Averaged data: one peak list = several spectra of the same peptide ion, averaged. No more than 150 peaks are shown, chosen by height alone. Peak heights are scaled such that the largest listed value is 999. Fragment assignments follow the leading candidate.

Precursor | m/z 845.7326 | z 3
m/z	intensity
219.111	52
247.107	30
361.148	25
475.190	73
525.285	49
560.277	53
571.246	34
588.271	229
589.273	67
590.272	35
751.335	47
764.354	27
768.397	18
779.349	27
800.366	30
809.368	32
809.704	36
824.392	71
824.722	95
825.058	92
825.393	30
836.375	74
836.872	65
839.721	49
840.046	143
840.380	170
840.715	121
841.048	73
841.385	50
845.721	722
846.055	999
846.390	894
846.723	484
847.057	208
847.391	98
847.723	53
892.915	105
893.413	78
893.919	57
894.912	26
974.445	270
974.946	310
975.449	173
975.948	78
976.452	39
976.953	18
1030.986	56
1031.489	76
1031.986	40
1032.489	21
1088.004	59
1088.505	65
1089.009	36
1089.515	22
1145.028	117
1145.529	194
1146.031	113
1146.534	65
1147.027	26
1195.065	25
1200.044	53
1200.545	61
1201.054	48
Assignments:
525.285  y(5)
768.397  y(7)
779.349  y(14)^2
836.375  y(15)^2
892.915  y(16)^2
974.445  y(17)^2
1030.986  y(18)^2
1088.004  y(19)^2
1145.028  y(20)^2
247.107  b(2)
361.148  b(3)
475.190  b(4)
588.271  b(5)
751.335  b(6)
571.246  b(5)-NH3
219.111  a(2)
560.277  a(5)
824.392  precursor-CH4SO^3
839.721  precursor-H2O^3
840.046  precursor-NH3^3
845.721  precursor^3
589.273  b(5) iso1
590.272  b(5) iso2
824.722  precursor-CH4SO^3 iso1
825.058  precursor-CH4SO^3 iso2
825.393  precursor-CH4SO^3 iso3
836.872  y(15)^2 iso1
840.380  precursor-NH3^3 iso1
840.715  precursor-NH3^3 iso2
841.048  precursor-NH3^3 iso3
846.055  precursor^3 iso1
846.390  precursor^3 iso2
846.723  precursor^3 iso3
893.413  y(16)^2 iso1
893.919  y(16)^2 iso2
974.946  y(17)^2 iso1
975.449  y(17)^2 iso2
975.948  y(17)^2 iso3
1031.489  y(18)^2 iso1
1031.986  y(18)^2 iso2
1032.489  y(18)^2 iso3
1088.505  y(19)^2 iso1
1089.009  y(19)^2 iso2
1089.515  y(19)^2 iso3
1145.529  y(20)^2 iso1
1146.031  y(20)^2 iso2
1146.534  y(20)^2 iso3
Matches:
* M[Oxidation]VNNIYLNFDAFHGDKDHGGVR	90%
Molecular formula: C111H163N33O34S; Theoretical neutral mass: 2534.1761 Da; Stretches of unproven order: M1-V2, F9-D15, K16-D17, H18-R22

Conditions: The sample derives from Zea mays. Spectra were acquired by CID fragmentation.